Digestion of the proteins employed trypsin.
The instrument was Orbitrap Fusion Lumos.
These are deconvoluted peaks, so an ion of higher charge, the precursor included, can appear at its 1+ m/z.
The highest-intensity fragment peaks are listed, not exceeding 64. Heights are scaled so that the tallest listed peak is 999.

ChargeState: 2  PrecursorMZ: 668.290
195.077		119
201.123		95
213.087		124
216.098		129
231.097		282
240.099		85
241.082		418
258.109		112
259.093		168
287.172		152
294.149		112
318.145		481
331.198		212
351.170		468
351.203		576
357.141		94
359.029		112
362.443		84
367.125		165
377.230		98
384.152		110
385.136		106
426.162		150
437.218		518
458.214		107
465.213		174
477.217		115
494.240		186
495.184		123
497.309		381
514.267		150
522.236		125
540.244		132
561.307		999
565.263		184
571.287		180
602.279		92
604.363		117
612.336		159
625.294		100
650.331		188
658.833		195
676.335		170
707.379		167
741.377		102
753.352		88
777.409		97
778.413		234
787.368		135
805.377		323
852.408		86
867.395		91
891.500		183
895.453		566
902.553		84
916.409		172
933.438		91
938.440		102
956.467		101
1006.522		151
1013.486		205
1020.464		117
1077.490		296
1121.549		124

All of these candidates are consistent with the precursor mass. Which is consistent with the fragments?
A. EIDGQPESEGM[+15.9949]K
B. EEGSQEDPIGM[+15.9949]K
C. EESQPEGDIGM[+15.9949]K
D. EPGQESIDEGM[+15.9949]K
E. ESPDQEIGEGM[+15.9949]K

It is B, EEGSQEDPIGM[+15.9949]K.

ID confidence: secure, 99%
Labelled peaks: {"y2+": 294.15, "y3+": 351.17, "y5+": 561.31, "y6+": 676.34, "y7+": 805.38, "y8+": 933.44, "y9+": 1020.46, "y10+": 1077.49, "b2+": 259.09, "y3-CH4SO+": 287.17, "y5-CH4SO+": 497.31, "y6-CH4SO+": 612.34, "y7-CH4SO+": 741.38, "y7-H2O+": 787.37, "y8-NH3+": 916.41, "y8-H2O++": 458.21, "y9-CH4SO+": 956.47, "y10-CH4SO+": 1013.49, "b2-H2O+": 241.08, "b4-H2O+": 385.14, "a2+": 231.10}